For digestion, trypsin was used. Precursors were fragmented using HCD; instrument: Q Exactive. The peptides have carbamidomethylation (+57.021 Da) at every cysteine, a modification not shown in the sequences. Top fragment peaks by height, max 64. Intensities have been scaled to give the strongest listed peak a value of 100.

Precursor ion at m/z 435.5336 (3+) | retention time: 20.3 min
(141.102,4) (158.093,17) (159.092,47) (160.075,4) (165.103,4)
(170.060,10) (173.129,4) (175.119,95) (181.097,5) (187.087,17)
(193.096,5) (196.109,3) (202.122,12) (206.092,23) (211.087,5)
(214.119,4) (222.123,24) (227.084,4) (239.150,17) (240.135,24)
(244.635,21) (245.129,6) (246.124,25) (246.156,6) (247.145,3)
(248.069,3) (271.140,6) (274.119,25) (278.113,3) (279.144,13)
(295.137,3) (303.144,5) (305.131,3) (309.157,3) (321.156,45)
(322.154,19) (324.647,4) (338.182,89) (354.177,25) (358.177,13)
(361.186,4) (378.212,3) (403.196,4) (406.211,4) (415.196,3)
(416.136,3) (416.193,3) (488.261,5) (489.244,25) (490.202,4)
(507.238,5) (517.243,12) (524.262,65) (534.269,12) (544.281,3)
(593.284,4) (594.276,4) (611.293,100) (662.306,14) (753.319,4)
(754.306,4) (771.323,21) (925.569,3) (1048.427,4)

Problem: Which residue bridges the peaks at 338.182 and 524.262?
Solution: The step is 186.080; tryptophan (W) has residue mass 186.079 and matches it.

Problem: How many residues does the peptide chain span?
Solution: 10 residues in total.

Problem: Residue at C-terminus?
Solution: R, that is, arginine.

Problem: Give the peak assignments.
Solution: 175.12 -> y1; 338.18 -> y2; 524.26 -> y3; 611.29 -> y4; 771.32 -> y5; 1048.43 -> y8; 534.27 -> b5; 158.09 -> y1-NH3; 321.16 -> y2-NH3; 507.24 -> y3-NH3; 593.28 -> y4-H2O; 753.32 -> y5-H2O; 239.15 -> b2-H2O; 240.14 -> b2-NH3; 354.18 -> b4-NH3; 517.24 -> b5-NH3; 246.12 -> int(SW-CO); 248.07 -> int(CS); 274.12 -> int(SW); 278.11 -> int(GGY); 406.21 -> int(KGGY); 159.09 -> immonium W

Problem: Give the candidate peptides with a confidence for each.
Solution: QKGGYCSWYR (confidence 0.99)

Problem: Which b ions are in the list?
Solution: b5.

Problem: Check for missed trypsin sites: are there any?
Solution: Missed cleavages: 1; C-terminal to K2.